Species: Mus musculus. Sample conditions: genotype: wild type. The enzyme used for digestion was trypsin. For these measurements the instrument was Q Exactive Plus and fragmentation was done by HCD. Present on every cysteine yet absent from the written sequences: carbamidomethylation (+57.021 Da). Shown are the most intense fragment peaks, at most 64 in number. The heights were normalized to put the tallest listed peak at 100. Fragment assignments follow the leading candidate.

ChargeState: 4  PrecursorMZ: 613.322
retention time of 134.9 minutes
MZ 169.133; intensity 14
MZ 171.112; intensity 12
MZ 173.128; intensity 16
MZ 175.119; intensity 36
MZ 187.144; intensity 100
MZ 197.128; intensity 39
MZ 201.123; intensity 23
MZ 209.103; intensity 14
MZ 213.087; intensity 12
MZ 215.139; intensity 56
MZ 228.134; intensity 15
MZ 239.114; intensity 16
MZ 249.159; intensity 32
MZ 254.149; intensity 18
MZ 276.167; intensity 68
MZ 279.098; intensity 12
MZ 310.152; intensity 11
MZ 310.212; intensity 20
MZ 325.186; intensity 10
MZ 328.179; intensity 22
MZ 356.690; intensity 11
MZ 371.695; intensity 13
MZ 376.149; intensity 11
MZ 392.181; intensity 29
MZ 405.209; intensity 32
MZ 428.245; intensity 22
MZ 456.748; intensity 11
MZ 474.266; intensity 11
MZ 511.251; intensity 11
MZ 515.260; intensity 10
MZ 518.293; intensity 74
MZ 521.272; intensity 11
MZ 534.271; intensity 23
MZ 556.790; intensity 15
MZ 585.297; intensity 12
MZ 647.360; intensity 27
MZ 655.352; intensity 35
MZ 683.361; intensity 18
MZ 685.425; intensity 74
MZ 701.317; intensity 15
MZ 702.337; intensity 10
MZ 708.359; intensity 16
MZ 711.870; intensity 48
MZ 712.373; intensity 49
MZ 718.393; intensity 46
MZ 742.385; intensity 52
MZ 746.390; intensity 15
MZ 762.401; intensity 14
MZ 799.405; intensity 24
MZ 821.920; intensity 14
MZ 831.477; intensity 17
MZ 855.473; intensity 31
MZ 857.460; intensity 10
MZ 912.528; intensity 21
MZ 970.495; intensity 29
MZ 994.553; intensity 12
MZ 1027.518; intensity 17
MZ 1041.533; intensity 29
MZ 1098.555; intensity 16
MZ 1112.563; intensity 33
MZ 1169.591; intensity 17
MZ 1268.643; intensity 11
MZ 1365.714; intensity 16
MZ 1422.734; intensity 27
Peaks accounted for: none
Ranked matches: no confident match